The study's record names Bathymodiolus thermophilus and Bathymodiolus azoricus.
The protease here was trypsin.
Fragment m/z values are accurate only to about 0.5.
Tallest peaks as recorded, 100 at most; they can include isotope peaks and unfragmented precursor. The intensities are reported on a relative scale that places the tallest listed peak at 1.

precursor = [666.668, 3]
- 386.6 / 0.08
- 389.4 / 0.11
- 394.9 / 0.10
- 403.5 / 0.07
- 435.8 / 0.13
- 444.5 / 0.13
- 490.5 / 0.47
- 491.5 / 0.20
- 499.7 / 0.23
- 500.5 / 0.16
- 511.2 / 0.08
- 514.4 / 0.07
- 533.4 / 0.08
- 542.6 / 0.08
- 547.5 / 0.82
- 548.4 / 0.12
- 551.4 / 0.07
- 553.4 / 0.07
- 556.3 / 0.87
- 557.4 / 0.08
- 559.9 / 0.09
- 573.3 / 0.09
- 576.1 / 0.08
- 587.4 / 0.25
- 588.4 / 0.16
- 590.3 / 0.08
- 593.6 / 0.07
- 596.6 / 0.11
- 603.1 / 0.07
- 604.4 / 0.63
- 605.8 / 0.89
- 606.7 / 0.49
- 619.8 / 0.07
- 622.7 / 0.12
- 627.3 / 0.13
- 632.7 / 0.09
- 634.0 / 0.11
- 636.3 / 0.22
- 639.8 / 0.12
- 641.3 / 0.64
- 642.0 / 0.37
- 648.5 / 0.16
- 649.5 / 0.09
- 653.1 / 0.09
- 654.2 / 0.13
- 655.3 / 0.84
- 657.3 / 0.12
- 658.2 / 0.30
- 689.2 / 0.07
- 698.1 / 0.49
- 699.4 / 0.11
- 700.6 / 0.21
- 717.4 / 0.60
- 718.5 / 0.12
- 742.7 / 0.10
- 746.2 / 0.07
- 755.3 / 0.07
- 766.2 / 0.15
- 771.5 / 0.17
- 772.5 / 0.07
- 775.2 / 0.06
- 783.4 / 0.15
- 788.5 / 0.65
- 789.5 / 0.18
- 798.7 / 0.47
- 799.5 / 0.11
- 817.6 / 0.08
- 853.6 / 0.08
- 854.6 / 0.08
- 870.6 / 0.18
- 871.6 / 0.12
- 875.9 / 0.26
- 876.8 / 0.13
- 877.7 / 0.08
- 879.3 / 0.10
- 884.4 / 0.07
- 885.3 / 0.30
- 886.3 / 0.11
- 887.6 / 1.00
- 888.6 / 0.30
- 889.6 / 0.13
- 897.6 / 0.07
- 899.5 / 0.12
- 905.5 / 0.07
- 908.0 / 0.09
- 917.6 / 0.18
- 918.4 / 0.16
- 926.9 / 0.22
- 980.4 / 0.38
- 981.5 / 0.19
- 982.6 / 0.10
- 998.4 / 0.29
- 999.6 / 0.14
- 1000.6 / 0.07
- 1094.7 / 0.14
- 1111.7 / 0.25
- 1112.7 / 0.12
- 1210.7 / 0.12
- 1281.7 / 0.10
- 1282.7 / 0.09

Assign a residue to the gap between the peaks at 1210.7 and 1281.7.
The residue matching the gap of 71.0 is alanine (A), residue mass 71.0.

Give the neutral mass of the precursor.
Neutral mass = 3 × (m/z − 1.00728) = 1996.982 Da.

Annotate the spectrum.
490.5 is y4, 604.4 is y5 +N, 717.4 is y6 +L, 788.5 is y7 +A, 887.6 is y8 +V, 444.5 is y8^2, 551.4 is y10^2 +TI, 885.3 is y15^2, 636.3 is b5, 783.4 is b6 +F, 897.6 is b7 +N, 998.4 is b8 +T, 1111.7 is b9 +I, 556.3 is b9^2, 1210.7 is b10 +V, 605.8 is b10^2, 1281.7 is b11 +A, 641.3 is b11^2, 698.1 is b12^2 +L, 798.7 is b14^2 +NS, 699.4 is y6-H2O, 771.5 is y7-NH3, 547.5 is b9-H2O^2, 853.6 is b15-H2O^2, 917.6 is b16-H2O^2, 491.5 is y4 M+1, 718.5 is y6 M+1, 772.5 is y7-NH3 M+1, 789.5 is y7 M+1, 888.6 is y8 M+1, 999.6 is b8 M+1, 1112.7 is b9 M+1, 1282.7 is b11 M+1

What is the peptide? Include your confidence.
TQQDYFNTIVALNSQQK (confident)